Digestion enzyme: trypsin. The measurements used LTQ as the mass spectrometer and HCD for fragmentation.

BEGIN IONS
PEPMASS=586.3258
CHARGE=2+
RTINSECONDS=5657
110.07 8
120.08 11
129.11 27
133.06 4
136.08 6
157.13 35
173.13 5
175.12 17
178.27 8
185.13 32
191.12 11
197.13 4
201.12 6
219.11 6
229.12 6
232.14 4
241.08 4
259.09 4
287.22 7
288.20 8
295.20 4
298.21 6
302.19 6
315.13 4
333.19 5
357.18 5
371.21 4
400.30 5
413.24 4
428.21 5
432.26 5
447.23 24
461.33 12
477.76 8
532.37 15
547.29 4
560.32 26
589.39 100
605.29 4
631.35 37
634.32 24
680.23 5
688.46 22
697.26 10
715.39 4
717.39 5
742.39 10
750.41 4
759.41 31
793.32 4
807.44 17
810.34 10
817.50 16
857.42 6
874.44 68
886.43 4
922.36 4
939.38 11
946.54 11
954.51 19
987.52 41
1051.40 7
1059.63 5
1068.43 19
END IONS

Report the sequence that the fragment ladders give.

The precursor m/z of 586.3258 at charge 2+ translates to a neutral mass of 1170.637 Da.

y ions in order from the C-terminus, measured from water plus a proton (19.018):
y1 175.12: +156.10 = R
y2 232.14: +57.02 = G
y3 333.19: +101.05 = T
y4 447.23: +114.04 = N
y5 560.32: +113.09 = L/I
y6 631.35: +71.03 = A
y7 759.41: +128.06 = Q
y8 874.44: +115.03 = D
y9 987.52: +113.08 = L/I
Last y ion to MH+: 184.12 = possibly A + L/I

Series: b; read from: N-terminus; start: a proton (1.007):
b2 185.13: +184.12 = possibly A + L/I
b3 298.21: +113.08 = L/I
b4 413.24: +115.03 = D

Partial sequence: <184.12>LDQALNTGR. I and L are not distinguished.

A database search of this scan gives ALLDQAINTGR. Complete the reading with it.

184.12 = AL (calculated 184.121)
Peptide mass: 1170.636 Da (calculated).

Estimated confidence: 99%
Peak identities: 157.13 a2, 175.12 y1, 185.13 b2, 201.12 int(LD-CO), 229.12 int(LD), 232.14 y2, 298.21 b3, 315.13 int(DQA), 333.19 y3, 357.18 int(LDQ), 371.21 y7-H2O(2+), 413.24 b4, 428.21 int(LDQA), 447.23 y4, 560.32 y5, 631.35 y6, 742.39 y7-NH3, 759.41 y7, 857.42 y8-NH3, 874.44 y8, 987.52 y9